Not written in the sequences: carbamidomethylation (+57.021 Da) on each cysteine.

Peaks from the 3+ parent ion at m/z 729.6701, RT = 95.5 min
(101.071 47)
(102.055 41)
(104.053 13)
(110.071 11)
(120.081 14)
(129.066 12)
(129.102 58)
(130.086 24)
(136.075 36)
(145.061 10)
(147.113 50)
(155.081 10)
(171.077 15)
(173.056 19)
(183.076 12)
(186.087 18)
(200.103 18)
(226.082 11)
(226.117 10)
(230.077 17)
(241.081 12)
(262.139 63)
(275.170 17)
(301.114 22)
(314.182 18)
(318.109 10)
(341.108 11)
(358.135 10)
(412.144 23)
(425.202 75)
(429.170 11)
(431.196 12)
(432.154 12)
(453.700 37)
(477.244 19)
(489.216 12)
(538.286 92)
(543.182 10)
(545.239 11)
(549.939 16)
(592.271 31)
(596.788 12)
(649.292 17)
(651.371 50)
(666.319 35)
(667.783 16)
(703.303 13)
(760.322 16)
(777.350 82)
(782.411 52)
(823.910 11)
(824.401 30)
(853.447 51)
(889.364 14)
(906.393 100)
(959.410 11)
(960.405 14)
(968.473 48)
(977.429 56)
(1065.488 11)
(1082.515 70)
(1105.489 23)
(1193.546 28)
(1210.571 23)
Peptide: KGQYDGQEAQNDAMILYDK
P(correct): 99%
Modified residues: none | Molecular formula: C93H143N25O34S | Explained intensity: 84% | Cleavages seen: 16 of 18 | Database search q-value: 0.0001 | Source protein: A-kinase anchor protein 10, mitochondrial (AKAP10, O43572)
Fragment annotation:
mz,ion
147.113,y1
262.139,y2
425.202,y3
538.286,y4
651.371,y5
782.411,y6
853.447,y7
968.473,y8
1082.515,y9
1210.571,y10
314.182,b3
477.244,b4
592.271,b5
649.292,b6
777.350,b7
906.393,b8
453.700,b8++
977.429,b9
489.216,b9++
1105.489,b10
667.783,b12++
703.303,b13++
129.102,y1-H2O
130.086,y1-NH3
1065.488,y9-NH3
1193.546,y10-NH3
596.788,y10-H2O++
760.322,b7-NH3
889.364,b8-NH3
960.405,b9-NH3
145.061,internal DG-CO
173.056,internal DG
186.087,internal GQ
200.103,internal AQ
230.077,internal ND
301.114,internal DGQ
318.109,internal DAM
358.135,internal QND
429.170,internal AQND
431.196,internal DAMI
432.154,internal NDAM
101.071,immonium Q
102.055,immonium E
104.053,immonium M
136.075,immonium Y

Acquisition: The biological material was derived from Homo sapiens. Sample details: material: brain; extract: sarkosyl-insoluble fraction; method: label-free LC-MS/MS, Q Exactive Plus. The peptides come from proteins digested with trypsin. The method of fragmentation was HCD.